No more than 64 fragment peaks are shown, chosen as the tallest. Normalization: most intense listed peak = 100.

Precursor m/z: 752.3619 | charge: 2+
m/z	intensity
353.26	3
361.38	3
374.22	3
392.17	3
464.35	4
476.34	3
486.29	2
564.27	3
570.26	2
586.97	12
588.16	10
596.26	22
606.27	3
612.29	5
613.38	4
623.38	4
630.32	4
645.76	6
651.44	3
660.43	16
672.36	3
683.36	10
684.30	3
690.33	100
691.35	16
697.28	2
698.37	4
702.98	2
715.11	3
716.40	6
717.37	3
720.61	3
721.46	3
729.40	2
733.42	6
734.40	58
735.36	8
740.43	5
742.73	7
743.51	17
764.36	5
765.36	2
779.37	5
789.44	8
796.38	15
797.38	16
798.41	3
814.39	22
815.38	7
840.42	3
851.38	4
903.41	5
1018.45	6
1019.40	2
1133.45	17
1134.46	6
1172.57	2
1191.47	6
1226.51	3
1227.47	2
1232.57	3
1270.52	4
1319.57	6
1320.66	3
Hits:
1) AISVDDNVPETESK [99%]
Elemental formula: C62H102N16O27
Precursor error: -0.5 ppm
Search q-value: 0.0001
Neutral mass: 1502.709 Da
Order not fixed by the main ion series: A1-I2, P9-E10, T11-E12, S13-K14
Fragment assignments: y(4) at 464.35, y(6) at 690.33, y(7) at 789.44, y(8) at 903.41, y(9) at 1018.45, y(10) at 1133.45, y(11) at 1232.57, y(12) at 1319.57, y(12)^2 at 660.43, b(5) at 486.29, b(8) at 814.39, b(12) at 1270.52, y(6)-H2O at 672.36, b(4)-H2O at 353.26, b(7)-H2O at 697.28, b(7)-NH3 at 698.37, b(8)-H2O at 796.38, b(8)-NH3 at 797.38, p-H2O^2 at 743.51, y(6) M+1 at 691.35, b(8)-NH3 M+1 at 798.41, b(8) M+1 at 815.38, y(9) M+1 at 1019.40, y(10) M+1 at 1134.46, y(12) M+1 at 1320.66

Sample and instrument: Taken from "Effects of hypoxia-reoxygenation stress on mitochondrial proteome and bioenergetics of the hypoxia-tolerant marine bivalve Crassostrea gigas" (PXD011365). Derived from Magallana gigas. Proteolytic enzyme: trypsin. Note that fragmentation was by CID. Fragment masses are of low resolution, good to about 0.5 m/z.